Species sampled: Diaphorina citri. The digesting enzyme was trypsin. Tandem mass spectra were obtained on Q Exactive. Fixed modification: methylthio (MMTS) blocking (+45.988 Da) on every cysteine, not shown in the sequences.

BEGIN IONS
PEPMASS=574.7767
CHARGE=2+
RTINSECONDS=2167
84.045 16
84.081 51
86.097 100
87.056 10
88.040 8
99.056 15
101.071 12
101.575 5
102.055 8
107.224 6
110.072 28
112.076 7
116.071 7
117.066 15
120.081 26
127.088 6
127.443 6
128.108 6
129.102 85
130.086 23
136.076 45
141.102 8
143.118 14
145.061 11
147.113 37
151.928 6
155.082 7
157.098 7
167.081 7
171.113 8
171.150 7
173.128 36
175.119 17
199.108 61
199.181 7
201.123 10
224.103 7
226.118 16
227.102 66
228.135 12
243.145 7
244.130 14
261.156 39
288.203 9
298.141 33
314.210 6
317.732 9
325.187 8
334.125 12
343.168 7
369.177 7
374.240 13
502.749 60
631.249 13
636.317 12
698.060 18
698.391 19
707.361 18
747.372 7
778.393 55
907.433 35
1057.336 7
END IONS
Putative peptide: GSPEAACILNK
Certainty: secure
Mods: only the fixed ones; Calculated monoisotopic mass: 1147.5366 Da; Cleavages seen: 8 of 10; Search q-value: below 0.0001; Source protein: Carboxypeptidase Q (LOC103524745, A0A1S3DUT7); Order taken from the database: G1-S2, C7-I8
Marked peaks: 84.05 immonium E-H2O, 84.08 immonium K-NH3, 86.10 immonium L/I, 87.06 immonium N, 102.06 immonium E, 117.07 a2, 129.10 y1-H2O, 130.09 y1-NH3, 145.06 b2, 147.11 y1, 224.10 b3-H2O, 243.15 y2-H2O, 244.13 y2-NH3, 261.16 y2, 298.14 internal-PEA, 334.13 internal-ACI, 369.18 internal-PEAA, 374.24 y3, 502.75 y9++, 636.32 y5, 707.36 y6, 778.39 y7, 907.43 y8